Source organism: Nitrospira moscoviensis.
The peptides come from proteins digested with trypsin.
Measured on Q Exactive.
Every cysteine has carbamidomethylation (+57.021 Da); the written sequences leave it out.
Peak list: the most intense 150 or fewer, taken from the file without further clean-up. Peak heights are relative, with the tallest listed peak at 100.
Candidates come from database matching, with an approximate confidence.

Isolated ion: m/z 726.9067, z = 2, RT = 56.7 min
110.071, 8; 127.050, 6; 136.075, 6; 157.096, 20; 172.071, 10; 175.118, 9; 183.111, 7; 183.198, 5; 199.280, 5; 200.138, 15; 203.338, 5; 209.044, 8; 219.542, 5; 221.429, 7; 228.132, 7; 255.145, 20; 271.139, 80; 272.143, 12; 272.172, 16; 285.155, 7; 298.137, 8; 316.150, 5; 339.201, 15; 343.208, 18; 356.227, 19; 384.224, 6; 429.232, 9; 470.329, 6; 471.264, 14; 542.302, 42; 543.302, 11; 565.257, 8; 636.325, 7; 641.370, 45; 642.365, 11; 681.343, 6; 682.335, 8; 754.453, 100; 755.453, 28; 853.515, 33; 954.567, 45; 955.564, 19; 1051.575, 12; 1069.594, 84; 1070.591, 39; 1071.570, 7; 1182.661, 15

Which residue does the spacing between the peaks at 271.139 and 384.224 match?
Delta = 113.085; match: leucine or isoleucine (L/I) (residue mass 113.084).

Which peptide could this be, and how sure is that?
1. VGNIDTVIVAQAPR, probability 0.99

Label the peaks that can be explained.
| m/z | ion |
|---|---|
| 754.453 | y7+ |
| 1069.594 | y10+ |
| 271.139 | b3+ |
| 954.567 | y9+ |
| 641.370 | y6+ |
| 542.302 | y5+ |
| 1070.591 | y10+ isotope |
| 853.515 | y8+ |
| 755.453 | y7+ isotope |
| 157.096 | b2+ |
| 255.145 | y2-NH3+ |
| 356.227 | a4+ |
| 955.564 | y9+ isotope |
| 343.208 | y3+ |
| 272.172 | y2+ |
| 200.138 | internal-NI-CO |
| 471.264 | y4+ |
| 272.143 | b3+ isotope |
| 1051.575 | y10-H2O+ |
| 543.302 | y5+ isotope |
| 172.071 | internal-GN |
| 175.118 | y1+ |
| 429.232 | internal-IDTV |
| 682.335 | b7-NH3+ |
| 298.137 | internal-DTV-H2O |
| 285.155 | internal-GNI |
| 228.132 | internal-NI |
| 384.224 | b4+ |
| 316.150 | internal-DTV |

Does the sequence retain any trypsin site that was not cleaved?
None.